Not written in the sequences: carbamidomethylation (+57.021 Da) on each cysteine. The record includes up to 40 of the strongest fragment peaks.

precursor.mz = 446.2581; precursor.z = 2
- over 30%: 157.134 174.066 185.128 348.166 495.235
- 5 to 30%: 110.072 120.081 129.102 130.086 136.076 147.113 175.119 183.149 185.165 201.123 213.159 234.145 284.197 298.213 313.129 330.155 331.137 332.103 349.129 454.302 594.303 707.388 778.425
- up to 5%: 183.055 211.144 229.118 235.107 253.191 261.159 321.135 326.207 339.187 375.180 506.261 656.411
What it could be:
1) LALM(+31.99)QKR, probability 0.70
2) IAEM(+15.99)KKR, probability 0.15
Observed mass: 890.502 Da
Peak identities (first sequence):
mz,ion
175.119,y1
594.303,y4
707.388,y5
778.425,y6
185.128,b2
298.213,b3
157.134,a2

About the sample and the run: Species listed for the study: Spodoptera frugiperda and Trichoplusia ni. Experimental condition: strain: Sf21; material: cells; extract: tryptic peptides, high pH reversed-phase prefractionated; method: MaxQuant Andromeda peak list, HCD FTMS. Protease used: trypsin. Fragment m/z values are singly charged equivalents where a charge could be assigned, and as recorded otherwise.